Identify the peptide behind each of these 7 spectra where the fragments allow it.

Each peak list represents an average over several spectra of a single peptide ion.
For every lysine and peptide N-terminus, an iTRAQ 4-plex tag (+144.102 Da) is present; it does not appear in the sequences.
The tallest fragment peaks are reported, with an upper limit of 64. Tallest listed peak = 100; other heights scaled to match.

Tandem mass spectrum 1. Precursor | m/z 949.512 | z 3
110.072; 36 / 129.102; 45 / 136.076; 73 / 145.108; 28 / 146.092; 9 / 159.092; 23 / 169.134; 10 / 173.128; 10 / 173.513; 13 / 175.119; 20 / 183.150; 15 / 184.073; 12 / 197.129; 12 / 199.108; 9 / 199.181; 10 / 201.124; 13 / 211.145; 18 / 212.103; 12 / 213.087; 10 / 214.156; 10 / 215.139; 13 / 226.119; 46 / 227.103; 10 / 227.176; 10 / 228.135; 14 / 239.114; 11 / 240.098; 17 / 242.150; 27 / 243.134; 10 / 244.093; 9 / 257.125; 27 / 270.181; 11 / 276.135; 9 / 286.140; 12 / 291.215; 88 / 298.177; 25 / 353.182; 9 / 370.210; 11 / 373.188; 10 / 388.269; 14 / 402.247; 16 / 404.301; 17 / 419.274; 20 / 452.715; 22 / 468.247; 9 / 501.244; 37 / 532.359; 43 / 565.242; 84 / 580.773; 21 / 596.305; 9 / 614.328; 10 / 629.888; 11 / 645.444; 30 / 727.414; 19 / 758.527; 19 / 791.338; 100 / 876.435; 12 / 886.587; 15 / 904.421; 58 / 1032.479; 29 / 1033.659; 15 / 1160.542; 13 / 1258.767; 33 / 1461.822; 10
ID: SM(+15.99)ADPEIQQIISDPQFQIILQK [almost certain]
Organism: Plasmodium falciparum
Peak annotations: 791.34 b(6); 291.22 y(1); 565.24 b(4); 904.42 b(7); 226.12 internal PQ; 532.36 y(3); 501.24 b(4)-CH4SO; 1258.77 y(9); 645.44 y(4); 1032.48 b(8); 145.11 cleaved tag; 257.13 internal QQ; 242.15 internal IQ; 419.27 y(2); 727.41 internal PQFQII; 758.53 y(5); 402.25 y(2)-NH3; 886.59 y(6); 1033.66 y(7); 1160.54 b(9); 215.14 internal EI-CO; 201.12 internal IS; 876.44 a(7); 629.89 y(9)++; 370.21 internal IQQ; 614.33 internal PQFQI; 227.10 internal PE; 373.19 internal PQF; 243.13 internal EI; 213.09 internal DP; 199.18 internal II-CO; 227.18 internal II; 173.13 internal IS-CO; 214.16 internal IQ-CO; 199.11 internal PE-CO; 276.14 internal QF; 468.25 internal PEIQ; 596.31 internal PEIQQ

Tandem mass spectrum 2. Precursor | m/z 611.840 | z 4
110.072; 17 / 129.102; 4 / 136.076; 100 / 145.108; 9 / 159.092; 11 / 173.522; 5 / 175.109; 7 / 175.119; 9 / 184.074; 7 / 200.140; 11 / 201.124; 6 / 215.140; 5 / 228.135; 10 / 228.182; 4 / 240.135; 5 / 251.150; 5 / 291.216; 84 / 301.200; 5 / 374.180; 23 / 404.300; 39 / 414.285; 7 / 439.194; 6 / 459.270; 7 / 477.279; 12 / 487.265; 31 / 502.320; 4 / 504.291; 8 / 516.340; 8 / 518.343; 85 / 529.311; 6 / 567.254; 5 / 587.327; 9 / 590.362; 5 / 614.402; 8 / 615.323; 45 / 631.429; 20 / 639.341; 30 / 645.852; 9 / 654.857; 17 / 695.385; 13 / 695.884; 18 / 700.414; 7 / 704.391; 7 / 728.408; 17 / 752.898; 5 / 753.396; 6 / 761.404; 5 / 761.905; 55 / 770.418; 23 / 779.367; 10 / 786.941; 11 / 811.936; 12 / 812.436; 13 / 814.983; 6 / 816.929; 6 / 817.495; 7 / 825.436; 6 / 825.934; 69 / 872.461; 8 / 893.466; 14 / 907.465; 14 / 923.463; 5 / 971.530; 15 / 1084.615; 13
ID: NDLQISGVLHSVDQYLNIK [almost certain]
Peak annotations: 136.08 imm(Y); 518.34 y(3); 291.22 y(1); 825.93 b(14)++; 761.91 b(13)++; 615.32 b(4); 404.30 y(2); 487.27 b(3); 374.18 b(2); 631.43 y(4); 695.88 b(12)-NH3++; 654.86 b(11)++; 110.07 imm(H); 728.41 b(5); 971.53 b(8); 907.47 b(15)++; 695.39 b(12)-H2O++; 1084.62 b(9); 200.14 internal LN-CO; 228.14 internal LN; 645.85 b(11)-H2O++; 587.33 a(4); 145.11 cleaved tag; 872.46 b(7); 614.40 y(4)-NH3; 700.41 a(5); 704.39 b(12)++; 459.27 a(3); 439.19 internal HSVD; 753.40 b(13)-NH3++; 201.12 internal IS; 816.93 b(14)-H2O++; 752.90 b(13)-H2O++; 251.15 internal LH

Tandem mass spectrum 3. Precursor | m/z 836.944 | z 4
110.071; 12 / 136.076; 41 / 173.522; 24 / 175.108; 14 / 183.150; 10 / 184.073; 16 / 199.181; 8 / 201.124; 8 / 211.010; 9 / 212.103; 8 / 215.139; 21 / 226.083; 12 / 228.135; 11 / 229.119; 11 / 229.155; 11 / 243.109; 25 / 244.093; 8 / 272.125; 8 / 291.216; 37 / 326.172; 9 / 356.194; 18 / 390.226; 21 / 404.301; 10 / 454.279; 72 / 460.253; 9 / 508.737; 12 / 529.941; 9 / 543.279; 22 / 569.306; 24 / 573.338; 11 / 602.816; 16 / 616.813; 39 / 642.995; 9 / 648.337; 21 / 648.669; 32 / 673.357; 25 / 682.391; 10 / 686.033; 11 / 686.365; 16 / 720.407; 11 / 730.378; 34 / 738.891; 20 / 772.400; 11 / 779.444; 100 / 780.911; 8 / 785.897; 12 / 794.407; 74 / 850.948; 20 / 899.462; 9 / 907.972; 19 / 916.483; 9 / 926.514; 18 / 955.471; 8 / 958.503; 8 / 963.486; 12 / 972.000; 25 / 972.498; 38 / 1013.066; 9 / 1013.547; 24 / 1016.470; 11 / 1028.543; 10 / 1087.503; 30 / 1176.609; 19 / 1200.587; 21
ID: SVELFHNNFINQINQLLYSFPLDYK [almost certain]
Peak annotations: 779.44 y(5); 794.41 b(12)++; 454.28 y(2); 136.08 imm(Y); 616.81 b(9)++; 972.50 b(15)++ iso1; 291.22 y(1); 730.38 b(11)++; 243.11 internal NQ; 673.36 b(10)++; 972.00 b(15)++; 569.31 y(3); 1013.55 y(7); 543.28 b(8)++; 390.23 y(5)++; 850.95 b(13)++; 907.97 b(14)++; 1176.61 y(8); 356.19 internal INQ; 926.51 y(6); 110.07 imm(H); 963.49 b(15)-NH3++; 785.90 b(12)-NH3++; 228.14 internal IN; 720.41 b(5); 229.12 internal VE; 573.34 b(4); 1028.54 b(16)++; 682.39 y(4); 326.17 internal PLD; 899.46 b(14)-NH3++; 460.25 b(3); 201.12 internal VE-CO

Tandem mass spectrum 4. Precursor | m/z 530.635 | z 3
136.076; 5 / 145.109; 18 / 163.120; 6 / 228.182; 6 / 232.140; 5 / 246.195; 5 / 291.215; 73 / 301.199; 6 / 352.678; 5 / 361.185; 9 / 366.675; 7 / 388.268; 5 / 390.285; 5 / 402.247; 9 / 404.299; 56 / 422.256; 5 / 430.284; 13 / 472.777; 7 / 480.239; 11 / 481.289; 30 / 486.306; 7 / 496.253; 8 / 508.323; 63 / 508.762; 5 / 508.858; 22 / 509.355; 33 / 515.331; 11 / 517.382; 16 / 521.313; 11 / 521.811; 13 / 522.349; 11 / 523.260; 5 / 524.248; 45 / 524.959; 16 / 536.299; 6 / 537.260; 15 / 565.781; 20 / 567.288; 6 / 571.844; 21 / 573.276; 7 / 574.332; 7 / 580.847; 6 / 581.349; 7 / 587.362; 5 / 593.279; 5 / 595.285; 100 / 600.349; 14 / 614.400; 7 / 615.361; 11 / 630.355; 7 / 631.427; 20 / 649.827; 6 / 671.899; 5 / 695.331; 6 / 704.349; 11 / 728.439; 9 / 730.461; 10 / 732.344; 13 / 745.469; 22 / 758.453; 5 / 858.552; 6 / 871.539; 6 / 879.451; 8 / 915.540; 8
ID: SEYAHINNLIK [almost certain]
Peak annotations: 595.29 b(4); 291.22 y(1); 404.30 y(2); 524.25 b(3); 745.47 y(5); 631.43 y(4); 145.11 cleaved tag; 524.96 p-NH3+++; 517.38 y(3); 537.26 b(8)++; 732.34 b(5); 480.24 b(7)++; 704.35 a(5); 615.36 y(9)++; 728.44 y(5)-NH3; 361.19 b(2); 496.25 a(3); 366.68 b(5)++; 614.40 y(4)-NH3; 567.29 a(4); 858.55 y(6); 232.14 b(1); 136.08 imm(Y)

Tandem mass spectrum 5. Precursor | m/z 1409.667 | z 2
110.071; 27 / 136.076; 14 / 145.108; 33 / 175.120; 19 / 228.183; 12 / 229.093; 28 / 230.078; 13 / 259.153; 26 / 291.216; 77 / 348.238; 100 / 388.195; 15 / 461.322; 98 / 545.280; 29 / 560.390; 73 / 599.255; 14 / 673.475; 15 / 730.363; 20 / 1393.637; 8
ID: NENNINNNEDNQNDNMNIVLGK [highly likely]
Peak annotations: 348.24 y(2); 461.32 y(3); 291.22 y(1); 560.39 y(4); 145.11 cleaved tag; 229.09 internal NN; 259.15 b(1); 388.20 b(2); 673.48 y(5); 599.26 b(4)-NH3; 230.08 internal DN

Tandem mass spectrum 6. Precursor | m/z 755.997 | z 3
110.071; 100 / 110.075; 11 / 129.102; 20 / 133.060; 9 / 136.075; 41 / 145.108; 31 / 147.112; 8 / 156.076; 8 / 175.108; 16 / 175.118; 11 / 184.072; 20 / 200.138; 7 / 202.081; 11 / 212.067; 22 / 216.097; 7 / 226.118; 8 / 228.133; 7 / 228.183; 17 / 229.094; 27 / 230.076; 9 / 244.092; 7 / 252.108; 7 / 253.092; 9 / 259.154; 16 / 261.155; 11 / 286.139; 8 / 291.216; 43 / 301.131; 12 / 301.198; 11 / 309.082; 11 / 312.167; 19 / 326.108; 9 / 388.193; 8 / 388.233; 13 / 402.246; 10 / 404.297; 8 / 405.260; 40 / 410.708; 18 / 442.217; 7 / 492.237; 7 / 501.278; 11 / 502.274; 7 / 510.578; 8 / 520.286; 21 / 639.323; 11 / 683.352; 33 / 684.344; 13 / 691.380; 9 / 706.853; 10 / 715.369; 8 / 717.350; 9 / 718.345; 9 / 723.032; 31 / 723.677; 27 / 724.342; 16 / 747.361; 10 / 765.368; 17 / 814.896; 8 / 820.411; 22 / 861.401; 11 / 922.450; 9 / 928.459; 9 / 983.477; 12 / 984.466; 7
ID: NNS(+79.97)NNSSNNIYHYDNK [more likely than not] / NNSNNS(+79.97)SNNIYHYDNK [less likely] / NNSNNSS(+79.97)NNIYHYDNK [less likely]
Peak annotations, assuming the first: 110.07 imm(H); 291.22 y(1); 136.08 imm(Y); 405.26 y(2); 683.35 y(4); 145.11 cleaved tag; 820.41 y(5); 520.29 y(3); 410.71 y(5)++; 259.15 b(1); 388.23 y(2)-NH3; 684.34 y(4) iso1; 983.48 y(6); 502.27 y(3)-H2O; 492.24 y(6)++; 984.47 y(6) iso1; 442.22 b(3)-H3PO4

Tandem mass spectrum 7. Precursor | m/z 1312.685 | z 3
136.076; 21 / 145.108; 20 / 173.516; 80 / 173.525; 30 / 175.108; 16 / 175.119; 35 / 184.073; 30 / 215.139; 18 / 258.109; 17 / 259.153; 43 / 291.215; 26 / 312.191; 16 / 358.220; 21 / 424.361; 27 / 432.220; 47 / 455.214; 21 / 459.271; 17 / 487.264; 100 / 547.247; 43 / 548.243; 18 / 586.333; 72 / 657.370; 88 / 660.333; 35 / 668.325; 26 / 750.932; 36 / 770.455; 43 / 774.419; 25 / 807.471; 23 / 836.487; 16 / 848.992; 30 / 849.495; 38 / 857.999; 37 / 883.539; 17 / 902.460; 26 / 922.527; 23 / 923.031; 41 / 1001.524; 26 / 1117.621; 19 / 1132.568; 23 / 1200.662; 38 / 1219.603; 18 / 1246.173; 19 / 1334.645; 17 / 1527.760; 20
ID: NVEVALLTEKDLTFIEEQEINSMVELIDQER [almost certain]
Peak annotations: 487.26 b(3); 657.37 b(5); 586.33 b(4); 432.22 y(3); 547.25 y(4); 259.15 b(1); 770.46 b(6); 923.03 b(14)-H2O++ iso1; 849.50 b(13)-H2O++ iso1; 858.00 b(13)++; 750.93 b(11)++; 175.12 y(1); 660.33 y(5); 848.99 b(13)-H2O++; 902.46 y(7); 1001.52 y(8); 807.47 b(12)++; 1132.57 y(9); 922.53 b(14)-H2O++; 358.22 b(2); 145.11 cleaved tag; 1219.60 y(10); 215.14 internal LT; 548.24 y(4) iso1; 883.54 b(7); 459.27 a(3); 258.11 internal EQ

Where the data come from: The sample was obtained from Plasmodium falciparum. Fragmentation was done with HCD.